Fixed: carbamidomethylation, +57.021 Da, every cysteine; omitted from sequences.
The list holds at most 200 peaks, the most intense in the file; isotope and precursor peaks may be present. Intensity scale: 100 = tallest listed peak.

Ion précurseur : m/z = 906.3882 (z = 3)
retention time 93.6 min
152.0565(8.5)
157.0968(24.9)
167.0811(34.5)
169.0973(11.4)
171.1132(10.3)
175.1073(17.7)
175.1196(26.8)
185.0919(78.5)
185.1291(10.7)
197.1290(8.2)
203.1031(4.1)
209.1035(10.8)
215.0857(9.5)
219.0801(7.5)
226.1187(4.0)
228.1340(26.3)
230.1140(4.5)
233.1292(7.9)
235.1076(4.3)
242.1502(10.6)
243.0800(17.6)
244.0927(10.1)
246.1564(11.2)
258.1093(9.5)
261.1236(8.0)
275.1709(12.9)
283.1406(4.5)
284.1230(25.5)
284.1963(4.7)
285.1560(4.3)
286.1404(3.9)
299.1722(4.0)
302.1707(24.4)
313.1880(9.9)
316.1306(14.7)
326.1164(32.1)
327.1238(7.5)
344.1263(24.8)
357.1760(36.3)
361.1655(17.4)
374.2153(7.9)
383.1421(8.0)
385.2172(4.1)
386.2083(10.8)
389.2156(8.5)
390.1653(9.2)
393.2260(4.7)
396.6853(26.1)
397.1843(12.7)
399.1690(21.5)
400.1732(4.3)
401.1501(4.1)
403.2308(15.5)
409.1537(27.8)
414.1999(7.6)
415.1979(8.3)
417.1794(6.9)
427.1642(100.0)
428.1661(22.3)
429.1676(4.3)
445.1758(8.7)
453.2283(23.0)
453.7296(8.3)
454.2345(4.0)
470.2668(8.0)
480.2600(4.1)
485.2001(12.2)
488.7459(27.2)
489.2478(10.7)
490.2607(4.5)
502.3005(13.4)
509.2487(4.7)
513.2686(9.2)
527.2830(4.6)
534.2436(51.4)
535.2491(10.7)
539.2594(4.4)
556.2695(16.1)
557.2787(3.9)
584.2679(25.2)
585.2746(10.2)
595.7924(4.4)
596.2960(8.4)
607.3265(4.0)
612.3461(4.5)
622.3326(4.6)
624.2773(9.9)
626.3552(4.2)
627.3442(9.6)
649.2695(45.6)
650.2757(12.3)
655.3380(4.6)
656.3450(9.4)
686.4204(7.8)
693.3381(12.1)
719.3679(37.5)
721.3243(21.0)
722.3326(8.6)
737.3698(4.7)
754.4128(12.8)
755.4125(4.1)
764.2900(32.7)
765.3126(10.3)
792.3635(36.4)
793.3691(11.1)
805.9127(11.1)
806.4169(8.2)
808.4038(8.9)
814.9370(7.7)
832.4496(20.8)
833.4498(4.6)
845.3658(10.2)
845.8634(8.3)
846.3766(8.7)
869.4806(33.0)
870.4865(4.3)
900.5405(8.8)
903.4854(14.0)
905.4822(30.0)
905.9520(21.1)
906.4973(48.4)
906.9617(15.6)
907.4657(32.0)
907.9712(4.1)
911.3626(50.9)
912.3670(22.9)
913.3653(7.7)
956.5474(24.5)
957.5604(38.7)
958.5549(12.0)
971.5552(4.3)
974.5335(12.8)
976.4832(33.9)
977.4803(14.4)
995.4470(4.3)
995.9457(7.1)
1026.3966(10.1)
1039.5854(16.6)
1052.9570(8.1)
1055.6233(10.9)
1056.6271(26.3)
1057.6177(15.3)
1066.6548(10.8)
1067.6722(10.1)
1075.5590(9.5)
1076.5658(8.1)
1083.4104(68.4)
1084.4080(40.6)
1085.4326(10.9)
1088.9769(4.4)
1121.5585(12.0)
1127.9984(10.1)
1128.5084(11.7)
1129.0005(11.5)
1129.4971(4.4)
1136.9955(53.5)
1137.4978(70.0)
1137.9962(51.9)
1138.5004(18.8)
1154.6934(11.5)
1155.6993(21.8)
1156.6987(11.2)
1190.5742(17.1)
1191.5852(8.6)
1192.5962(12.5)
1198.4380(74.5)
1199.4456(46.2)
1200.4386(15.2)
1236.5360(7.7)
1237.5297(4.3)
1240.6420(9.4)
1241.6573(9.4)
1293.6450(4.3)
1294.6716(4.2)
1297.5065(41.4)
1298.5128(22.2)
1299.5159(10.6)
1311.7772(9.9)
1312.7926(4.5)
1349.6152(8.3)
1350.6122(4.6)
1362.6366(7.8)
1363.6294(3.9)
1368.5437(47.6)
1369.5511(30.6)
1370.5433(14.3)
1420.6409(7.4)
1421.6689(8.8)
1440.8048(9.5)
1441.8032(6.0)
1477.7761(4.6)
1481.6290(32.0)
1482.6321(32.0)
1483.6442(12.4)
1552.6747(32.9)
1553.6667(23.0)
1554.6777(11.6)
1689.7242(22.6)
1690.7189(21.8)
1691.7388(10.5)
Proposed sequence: (pyro)-QMTTPADSNVHALAVDGDFDDCQAR (very strong)
Modifications: cyclisation to pyroglutamate on the N-terminus; Explained intensity: 51%; Bond coverage: 20 of 24; Residues whose order the peaks leave open: Q1-M2, P5-A6, S8-V10
Peak identities:
y1 175.1196
y2 246.1564
y3 374.2153
y4 534.2436
y5 649.2695
y6 764.2900
y7 911.3626
y8 1026.3966
y9 1083.4104
y10 1198.4380
y11 1297.5065
y12 1368.5437
y13 1481.6290
y14 1552.6747
y15 1689.7242
y15(2+) 845.3658
y18(2+) 995.4470
y19(2+) 1052.9570
y21(2+) 1136.9955
b2 243.0800
b3 344.1263
b4 445.1758
b12 1236.5360
b13 1349.6152
b14 1420.6409
y21-H2O(2+) 1127.9984
b3-H2O 326.1164
b4-H2O 427.1642
a2 215.0857
a3 316.1306
a4 417.1794
internal PA 169.0973
internal AV 171.1132
internal TT-CO 175.1073
internal TT-H2O 185.0919
internal AL 185.1291
internal TT 203.1031
internal HA 209.1035
internal PAD 284.1230
internal LAV 284.1963
internal AVD 286.1404
internal HALA 393.2260
internal PADSN 485.2001
internal PADSNV 584.2679
b4-H2O M+1 428.1661
b4-H2O M+2 429.1676
y4 M+1 535.2491
internal PADSNV M+1 585.2746
y5 M+1 650.2757
y15(2+) M+1 845.8634
y7 M+1 912.3670
y7 M+2 913.3653
y18(2+) M+1 995.9457
y9 M+1 1084.4080
y21-H2O(2+) M+1 1128.5084
y21-H2O(2+) M+2 1129.0005
y21-H2O(2+) M+3 1129.4971
y21(2+) M+1 1137.4978
y21(2+) M+2 1137.9962
y21(2+) M+3 1138.5004
y10 M+1 1199.4456
y10 M+2 1200.4386
b12 M+1 1237.5297
y11 M+1 1298.5128
y11 M+2 1299.5159
b13 M+1 1350.6122
y12 M+1 1369.5511
y12 M+2 1370.5433
y13 M+1 1482.6321
y13 M+2 1483.6442
y14 M+1 1553.6667
y14 M+2 1554.6777
y15 M+1 1690.7189
Likely also present: AAVQEGVVVGGGVALVQAGK (2+), giving b3 242.1502, y3 275.1709, y4 403.2308, y5 502.3005, b6 556.2695, b7 655.3380, y7 686.4204, b8 754.4128, y11 956.5474, y12 1055.6233, y13 1154.6934

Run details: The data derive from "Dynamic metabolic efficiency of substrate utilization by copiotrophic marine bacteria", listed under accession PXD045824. Species listed for the study: Alteromonas macleodii and Ruegeria pomeroyi DSS-3. Recorded for this sample: strain: DSS-3; material: cells; medium: glucose + acetate. Digestion protease: trypsin. Recorded on Orbitrap Fusion.